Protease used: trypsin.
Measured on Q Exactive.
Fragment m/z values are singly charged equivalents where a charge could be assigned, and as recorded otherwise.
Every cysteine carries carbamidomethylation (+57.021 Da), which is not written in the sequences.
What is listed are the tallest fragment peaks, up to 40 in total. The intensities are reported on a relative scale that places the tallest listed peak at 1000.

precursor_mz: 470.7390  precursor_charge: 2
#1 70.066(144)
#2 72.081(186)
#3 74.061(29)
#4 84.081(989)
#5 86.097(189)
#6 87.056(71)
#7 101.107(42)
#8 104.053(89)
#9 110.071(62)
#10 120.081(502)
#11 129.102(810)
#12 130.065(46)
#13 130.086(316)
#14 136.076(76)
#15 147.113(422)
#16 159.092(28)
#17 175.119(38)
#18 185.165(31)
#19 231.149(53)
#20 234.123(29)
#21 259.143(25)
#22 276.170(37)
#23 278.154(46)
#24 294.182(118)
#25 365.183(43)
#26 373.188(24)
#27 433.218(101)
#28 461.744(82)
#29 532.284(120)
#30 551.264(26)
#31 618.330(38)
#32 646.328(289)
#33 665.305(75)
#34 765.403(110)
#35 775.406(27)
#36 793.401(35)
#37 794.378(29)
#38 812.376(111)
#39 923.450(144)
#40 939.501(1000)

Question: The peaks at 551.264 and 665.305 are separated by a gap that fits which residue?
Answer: Difference 114.041, in line with asparagine (N) (residue mass 114.043).

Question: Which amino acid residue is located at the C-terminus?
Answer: That is lysine (K).

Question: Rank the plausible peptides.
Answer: KFNWSMK
Probability: 99%

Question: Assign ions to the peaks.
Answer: K-NH3 immonium at 84.081 | y1-H2O at 129.102 | F immonium at 120.081 | y1 at 147.113 | y1-NH3 at 130.086 | y6 at 812.376 | M immonium at 104.053 | y5 at 665.305 | N immonium at 87.056 | y2 at 278.154 | y3 at 365.183 | a1 at 101.107 | b2 at 276.170 | W immonium at 159.092 | y4 at 551.264 | b2-NH3 at 259.143 | b3-NH3 at 373.188

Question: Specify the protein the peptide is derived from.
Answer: Ribosomal protein L37 (NEMVEDRAFT_v1g244518, A7SDI8), residues 46 to 52.

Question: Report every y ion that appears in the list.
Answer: y1, y2, y3, y4, y5 and y6.

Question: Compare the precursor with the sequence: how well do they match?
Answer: The deviation from the calculated m/z of 470.7391 is -0.2 ppm.

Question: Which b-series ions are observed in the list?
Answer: b2.